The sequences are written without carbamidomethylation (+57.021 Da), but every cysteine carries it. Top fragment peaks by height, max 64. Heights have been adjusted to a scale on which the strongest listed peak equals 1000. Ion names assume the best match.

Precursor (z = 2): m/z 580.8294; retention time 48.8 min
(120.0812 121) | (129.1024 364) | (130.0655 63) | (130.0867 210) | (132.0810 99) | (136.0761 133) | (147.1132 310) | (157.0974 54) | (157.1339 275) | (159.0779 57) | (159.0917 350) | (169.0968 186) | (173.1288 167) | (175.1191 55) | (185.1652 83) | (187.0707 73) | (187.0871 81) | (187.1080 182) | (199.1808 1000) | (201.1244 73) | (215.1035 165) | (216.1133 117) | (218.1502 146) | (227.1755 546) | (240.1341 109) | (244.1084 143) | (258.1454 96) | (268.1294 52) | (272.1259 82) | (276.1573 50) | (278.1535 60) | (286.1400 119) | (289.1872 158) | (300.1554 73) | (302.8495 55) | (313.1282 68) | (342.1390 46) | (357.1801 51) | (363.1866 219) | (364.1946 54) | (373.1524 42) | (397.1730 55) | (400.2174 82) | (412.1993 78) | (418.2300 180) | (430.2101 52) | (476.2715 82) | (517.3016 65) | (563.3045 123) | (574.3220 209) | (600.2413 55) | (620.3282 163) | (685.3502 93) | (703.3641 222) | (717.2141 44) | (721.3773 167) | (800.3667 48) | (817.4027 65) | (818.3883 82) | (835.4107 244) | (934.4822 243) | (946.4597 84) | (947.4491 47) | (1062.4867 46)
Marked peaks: y1 = 147.11; y2 = 276.16; y3 = 363.19; y4 = 476.27; y5 = 563.30; y6 = 620.33; y7 = 721.38; y8 = 835.41; y9 = 934.48; b2 = 227.18; y1-H2O = 129.10; y1-NH3 = 130.09; y2-H2O = 258.15; y7-H2O = 703.36; y8-H2O = 817.40; y8-NH3 = 818.39; a2 = 199.18; internal TG = 159.08; internal SL-CO = 173.13; internal SL = 201.12
Candidates:
* LLVNTGSLSEK 0.99
Modifications: none
Molecular formula: C50H89N13O18
Error: -0.5 ppm
Taxon: Proteus mirabilis
Probably mixed in: VDGWEGVEAAK [z=2] - b2 = 215.10; y2 = 218.15; b3 = 272.13; y3 = 289.19; y4 = 418.23; y5 = 517.30; y6 = 574.32; y9 = 946.46

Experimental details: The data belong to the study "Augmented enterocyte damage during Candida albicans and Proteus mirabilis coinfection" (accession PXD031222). Organisms in this study: Candida albicans and Proteus mirabilis HI4320. Conditions of this sample: strain: HI4320; medium: KBM cell culture medium; treatment: none (unconditioned medium); time: 5 h. Digestion protease: trypsin. Run on Q Exactive HF.